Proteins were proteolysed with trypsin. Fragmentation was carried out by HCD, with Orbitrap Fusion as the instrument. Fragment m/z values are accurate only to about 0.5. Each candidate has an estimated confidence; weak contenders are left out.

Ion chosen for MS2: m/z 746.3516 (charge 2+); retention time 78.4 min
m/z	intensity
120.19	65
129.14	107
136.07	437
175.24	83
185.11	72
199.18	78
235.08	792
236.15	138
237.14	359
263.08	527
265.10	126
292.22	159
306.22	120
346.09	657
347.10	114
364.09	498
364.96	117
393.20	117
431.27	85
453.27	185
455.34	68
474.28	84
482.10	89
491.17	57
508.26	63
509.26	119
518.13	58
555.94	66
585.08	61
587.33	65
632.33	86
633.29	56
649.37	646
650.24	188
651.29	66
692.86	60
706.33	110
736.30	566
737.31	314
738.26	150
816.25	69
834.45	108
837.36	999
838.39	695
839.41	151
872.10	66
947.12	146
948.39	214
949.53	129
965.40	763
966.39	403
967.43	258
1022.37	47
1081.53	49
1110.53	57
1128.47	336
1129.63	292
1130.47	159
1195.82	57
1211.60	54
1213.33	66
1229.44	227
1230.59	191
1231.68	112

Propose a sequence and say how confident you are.
DFTYQTSPVFRM - high, 99%

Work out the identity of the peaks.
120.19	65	immonium F
129.14	107	?
136.07	437	immonium Y
175.24	83	?
185.11	72	?
199.18	78	?
235.08	792	a2
236.15	138	?
237.14	359	?
263.08	527	b2
265.10	126	?
292.22	159	?
306.22	120	y2
346.09	657	b3-H2O
347.10	114	?
364.09	498	b3
364.96	117	b3 M+1
393.20	117	?
431.27	85	?
453.27	185	y3
455.34	68	?
474.28	84	y8-H2O++
482.10	89	?
491.17	57	?
508.26	63	?
509.26	119	b4-H2O
518.13	58	?
555.94	66	?
585.08	61	?
587.33	65	?
632.33	86	y5-NH3
633.29	56	?
649.37	646	y5
650.24	188	y5 M+1
651.29	66	?
692.86	60	?
706.33	110	?
736.30	566	y6
737.31	314	?
738.26	150	?
816.25	69	?
834.45	108	?
837.36	999	y7
838.39	695	y7 M+1
839.41	151	?
872.10	66	?
947.12	146	?
948.39	214	y8-NH3
949.53	129	y8-NH3 M+1
965.40	763	y8
966.39	403	y8 M+1
967.43	258	?
1022.37	47	b9-NH3
1081.53	49	?
1110.53	57	y9-H2O
1128.47	336	y9
1129.63	292	y9 M+1
1130.47	159	?
1195.82	57	?
1211.60	54	y10-H2O
1213.33	66	?
1229.44	227	y10
1230.59	191	y10 M+1
1231.68	112	?